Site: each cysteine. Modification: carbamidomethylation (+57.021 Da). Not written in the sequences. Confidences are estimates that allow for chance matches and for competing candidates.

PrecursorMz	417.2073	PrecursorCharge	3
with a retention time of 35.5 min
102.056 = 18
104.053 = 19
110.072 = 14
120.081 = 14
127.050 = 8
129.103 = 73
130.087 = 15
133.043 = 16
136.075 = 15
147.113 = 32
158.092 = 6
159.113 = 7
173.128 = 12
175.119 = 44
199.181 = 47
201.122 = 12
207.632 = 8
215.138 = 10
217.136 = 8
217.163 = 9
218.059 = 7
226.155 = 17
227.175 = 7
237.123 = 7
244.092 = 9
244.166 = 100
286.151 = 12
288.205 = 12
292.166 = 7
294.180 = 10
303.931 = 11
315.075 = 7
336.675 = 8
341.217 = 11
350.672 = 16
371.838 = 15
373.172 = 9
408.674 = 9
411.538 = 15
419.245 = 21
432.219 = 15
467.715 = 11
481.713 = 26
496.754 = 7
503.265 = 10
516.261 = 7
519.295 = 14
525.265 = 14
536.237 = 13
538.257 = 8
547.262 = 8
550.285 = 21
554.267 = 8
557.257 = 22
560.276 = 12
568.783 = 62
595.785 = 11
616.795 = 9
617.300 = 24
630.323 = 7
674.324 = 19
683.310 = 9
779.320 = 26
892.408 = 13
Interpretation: RREEEMMIR - highly likely
Monoisotopic mass: 1248.6067 Da | Share of listed intensity explained: 23% | Backbone bonds with an ion: 6 of 8 | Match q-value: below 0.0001 | Source protein: Splicing factor, proline- and glutamine-rich (Sfpq, Q8VIJ6) | Taxon: Mus musculus | Neutral mass: 1248.600 Da | Residues whose order the peaks leave open: R2-E4
Fragment annotation: 175.119 is y1 | 288.205 is y2 | 419.245 is y3 | 550.285 is y4 | 547.262 is y8^2 | 286.151 is b4^2 | 350.672 is b5^2 | 481.713 is b7^2 | 538.257 is b8^2 | 158.092 is y1-17 | 554.267 is b4-17 | 683.310 is b5-17 | 411.538 is precursor-17^3 | 102.056 is Imm-E | 104.053 is Imm-M

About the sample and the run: This sample is of Mus musculus origin. Proximal and distal colonic epithelium of healthy wild-type mice were compared using a combined metabolomics, lipidomics and proteomics workflow. Each colon region was sampled from four mice in three biopsies each. The proteomics data are label-free. Conditions of this sample: genotype: wild type; health: healthy. The digest was prepared with trypsin. Measured on Q Exactive HF-X (HCD).